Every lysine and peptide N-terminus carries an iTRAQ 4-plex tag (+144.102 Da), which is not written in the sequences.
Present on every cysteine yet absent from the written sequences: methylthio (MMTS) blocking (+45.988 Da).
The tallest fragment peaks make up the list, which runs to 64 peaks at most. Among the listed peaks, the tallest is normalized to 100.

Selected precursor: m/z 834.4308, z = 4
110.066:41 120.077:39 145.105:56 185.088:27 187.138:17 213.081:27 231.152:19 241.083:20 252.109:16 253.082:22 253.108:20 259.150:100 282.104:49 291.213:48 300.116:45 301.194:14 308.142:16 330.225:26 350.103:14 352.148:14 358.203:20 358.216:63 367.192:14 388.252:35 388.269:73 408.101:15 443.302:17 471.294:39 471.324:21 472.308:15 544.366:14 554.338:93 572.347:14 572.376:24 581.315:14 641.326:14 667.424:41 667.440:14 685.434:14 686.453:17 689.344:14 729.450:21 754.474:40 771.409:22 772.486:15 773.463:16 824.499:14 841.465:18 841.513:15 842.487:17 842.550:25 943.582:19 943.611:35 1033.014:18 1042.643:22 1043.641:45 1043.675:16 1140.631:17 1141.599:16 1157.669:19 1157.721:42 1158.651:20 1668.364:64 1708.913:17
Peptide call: NVLTLSSPDSIEECFTNHDVTLANRPK [0.90]
Modified residues: only the fixed ones
Elemental formula: C137[13C]6H232N38[15N]2O47S2
Calculated mass: 3333.6577 Da
Precursor mass error: +10.9 ppm
Bond coverage: 12 of 26
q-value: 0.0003
Precursor neutral mass: 3333.694 Da
Stretches of unproven order: S6-H18, T21-L22, A23-N24
Marked peaks:
120.077 → imm. F
231.152 → a1
259.150 → b1
282.104 → internal-SPD-H2O
291.213 → y1
300.116 → internal-SPD
330.225 → a2
358.216 → b2
388.269 → y2
443.302 → a3
471.294 → b3
544.366 → y3
554.338 → b4-H2O
572.347 → b4
667.424 → b5-H2O
685.434 → b5
729.450 → y5
943.582 → y7
1042.643 → y8
1140.631 → y9-NH3
1141.599 → b10-NH3
1157.669 → y9

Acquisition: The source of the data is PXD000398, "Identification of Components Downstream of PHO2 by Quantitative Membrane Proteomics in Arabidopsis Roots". The sample was taken from Arabidopsis thaliana. The study searched for proteins downstream of the ubiquitin-conjugating enzyme PHO2 in Arabidopsis roots. It used iTRAQ-labelled quantitative membrane proteomics, comparing wild type and the pho2 mutant under two phosphate growth conditions, with SCX-fractionated replicate sets. Sample details: material: root; fraction: SCX fraction 48. The enzyme used for digestion was trypsin. Analysis was carried out on TripleTOF 5600.